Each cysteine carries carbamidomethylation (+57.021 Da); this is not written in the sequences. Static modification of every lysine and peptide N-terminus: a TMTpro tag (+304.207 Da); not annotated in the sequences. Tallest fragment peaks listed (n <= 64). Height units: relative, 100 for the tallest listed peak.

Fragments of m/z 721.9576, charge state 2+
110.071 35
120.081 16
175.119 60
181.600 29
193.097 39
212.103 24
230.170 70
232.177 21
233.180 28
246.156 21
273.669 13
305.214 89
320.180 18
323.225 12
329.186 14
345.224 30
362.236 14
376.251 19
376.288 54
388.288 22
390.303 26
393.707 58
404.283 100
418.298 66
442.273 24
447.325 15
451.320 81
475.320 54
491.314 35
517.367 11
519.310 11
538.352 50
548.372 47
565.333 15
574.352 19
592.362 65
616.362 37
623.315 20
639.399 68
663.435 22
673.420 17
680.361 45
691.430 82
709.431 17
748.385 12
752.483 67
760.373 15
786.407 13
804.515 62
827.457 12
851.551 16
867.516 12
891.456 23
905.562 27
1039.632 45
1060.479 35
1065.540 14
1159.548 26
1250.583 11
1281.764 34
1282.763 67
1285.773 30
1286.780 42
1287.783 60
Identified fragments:
451.320 → y1
538.352 → y2
639.399 → y3
752.483 → y4
851.551 → y5
1039.632 → y7
404.283 → b1
491.314 → b2
592.362 → b3
691.430 → b4
804.515 → b5
905.562 → b6
574.352 → b3-H2O
673.420 → b4-H2O
376.288 → a1
663.435 → a4
305.214 → tag ion
Possible identities: {"VSTVLTSK": 0.99}
Chemical formula: C52[13C]14H117N11[15N]4O19
Monoisotopic mass: 1441.9001 Da
Error: +0.4 ppm
Matched intensity: 40%
Backbone bonds with an ion: 7 of 7
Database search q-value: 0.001
Measured neutral mass: 1441.901 Da
Cleavage: one end was not made by the enzyme

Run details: The sample analysed here came from Mus musculus. Sample details: material: liver; mixed channels: liver from 8 mouse strains (129S1/SvImJ, A/J, C57BL/6J, CAST/EiJ, NOD/ShiLtJ, NZO/HlLtJ, PWK/PhJ, WSB/EiJ). Cleaved with trypsin. Fragment spectra were generated by HCD and measured on Orbitrap Eclipse.